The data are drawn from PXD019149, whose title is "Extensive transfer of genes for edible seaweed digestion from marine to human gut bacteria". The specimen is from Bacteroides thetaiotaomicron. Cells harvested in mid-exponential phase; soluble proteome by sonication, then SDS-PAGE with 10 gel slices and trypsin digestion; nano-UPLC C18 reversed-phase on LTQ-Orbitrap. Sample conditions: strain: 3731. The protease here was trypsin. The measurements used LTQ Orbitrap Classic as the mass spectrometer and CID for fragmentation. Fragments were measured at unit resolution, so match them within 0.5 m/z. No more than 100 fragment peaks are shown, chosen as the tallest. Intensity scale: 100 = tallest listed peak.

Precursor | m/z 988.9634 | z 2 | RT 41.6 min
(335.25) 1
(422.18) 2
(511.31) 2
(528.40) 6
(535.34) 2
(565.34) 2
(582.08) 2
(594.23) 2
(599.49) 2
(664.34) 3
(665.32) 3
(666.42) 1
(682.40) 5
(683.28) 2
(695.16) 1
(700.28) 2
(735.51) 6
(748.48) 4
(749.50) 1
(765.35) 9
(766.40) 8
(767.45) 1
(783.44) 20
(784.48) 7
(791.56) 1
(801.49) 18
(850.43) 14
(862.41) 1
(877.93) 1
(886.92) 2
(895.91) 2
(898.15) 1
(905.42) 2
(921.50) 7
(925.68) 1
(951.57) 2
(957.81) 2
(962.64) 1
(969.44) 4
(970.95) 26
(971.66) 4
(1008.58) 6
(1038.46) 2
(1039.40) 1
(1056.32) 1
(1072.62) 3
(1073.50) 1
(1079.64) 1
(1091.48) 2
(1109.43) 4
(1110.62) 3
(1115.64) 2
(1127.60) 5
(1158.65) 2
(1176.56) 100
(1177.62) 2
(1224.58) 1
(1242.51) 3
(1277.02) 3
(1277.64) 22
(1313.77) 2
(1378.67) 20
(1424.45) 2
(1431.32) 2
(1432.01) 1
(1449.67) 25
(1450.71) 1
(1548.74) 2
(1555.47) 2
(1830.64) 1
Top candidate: ADNQVATTPASAN(+0.98)AELSGMK
ID confidence: 0.99
Close rivals: none close
Mods: deamidation on N13
Chemical formula: C80H133N23O33S
Error: -1.7 ppm
Explained intensity: 70%
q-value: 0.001
Precursor neutral mass: 1975.912 Da
Order not shown by the fragments: A1-Q4, P9-A10, L16-S17, G18-K20
Peak assignments:
335.25: y3
535.34: y5
664.34: y6
735.51: y7
850.43: y8
921.50: y9
1008.58: y10
1176.56: y12
1277.64: y13
1378.67: y14
1449.67: y15
1548.74: y16
528.40: b5
599.49: b6
700.28: b7
801.49: b8
969.44: b10
1127.60: b12
1242.51: b13
1158.65: y12-H2O
886.92: y18-H2O(2+)
511.31: b5-NH3
682.40: b7-H2O
783.44: b8-H2O
1109.43: b12-H2O
1224.58: b13-H2O
1177.62: y12 iso1
1450.71: y15 iso1